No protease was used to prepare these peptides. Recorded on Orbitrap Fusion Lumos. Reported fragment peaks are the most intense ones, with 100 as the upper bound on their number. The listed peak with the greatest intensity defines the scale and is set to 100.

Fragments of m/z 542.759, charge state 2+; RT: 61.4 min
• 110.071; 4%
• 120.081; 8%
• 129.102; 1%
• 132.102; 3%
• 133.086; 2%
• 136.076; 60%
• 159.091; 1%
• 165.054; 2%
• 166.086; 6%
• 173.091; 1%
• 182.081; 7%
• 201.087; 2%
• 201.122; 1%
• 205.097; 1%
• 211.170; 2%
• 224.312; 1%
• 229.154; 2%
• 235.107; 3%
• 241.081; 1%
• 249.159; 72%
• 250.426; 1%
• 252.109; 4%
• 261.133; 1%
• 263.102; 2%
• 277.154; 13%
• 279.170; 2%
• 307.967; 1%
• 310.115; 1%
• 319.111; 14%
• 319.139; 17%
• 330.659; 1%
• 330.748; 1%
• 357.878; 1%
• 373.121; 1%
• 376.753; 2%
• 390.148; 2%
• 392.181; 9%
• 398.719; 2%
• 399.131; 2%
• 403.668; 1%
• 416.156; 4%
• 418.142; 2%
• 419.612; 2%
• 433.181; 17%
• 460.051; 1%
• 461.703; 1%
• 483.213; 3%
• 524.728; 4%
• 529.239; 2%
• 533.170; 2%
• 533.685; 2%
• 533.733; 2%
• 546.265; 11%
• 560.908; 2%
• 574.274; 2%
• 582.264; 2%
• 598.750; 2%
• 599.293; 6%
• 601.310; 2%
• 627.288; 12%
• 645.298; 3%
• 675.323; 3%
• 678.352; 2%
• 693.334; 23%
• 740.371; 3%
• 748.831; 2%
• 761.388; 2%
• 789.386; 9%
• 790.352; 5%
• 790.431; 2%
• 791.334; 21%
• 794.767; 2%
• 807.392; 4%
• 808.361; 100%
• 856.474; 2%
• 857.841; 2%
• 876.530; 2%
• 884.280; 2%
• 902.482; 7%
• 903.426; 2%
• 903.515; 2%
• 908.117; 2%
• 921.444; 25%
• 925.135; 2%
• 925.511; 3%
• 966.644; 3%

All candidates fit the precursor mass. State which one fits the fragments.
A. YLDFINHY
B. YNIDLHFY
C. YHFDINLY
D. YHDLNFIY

YLDFINHY (A). b and y ion matches: 10 for A, 4 for B, 4 for C and 6 for D.

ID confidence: almost certain, 99%
Peak identities: 182.081 y1 +Y; 319.139 y2 +H; 433.181 y3 +N; 546.265 y4 +I; 693.334 y5 +F; 808.361 y6 +D; 921.444 y7 +L; 277.154 b2 +YL; 392.181 b3 +D; 903.426 b7; 416.156 y3-NH3; 529.239 y4-NH3; 790.352 y6-H2O; 791.334 y6-NH3; 249.159 a2; 235.107 internal DF-CO; 252.109 internal NH; 263.102 internal DF; 110.071 imm H; 120.081 imm F; 136.076 imm Y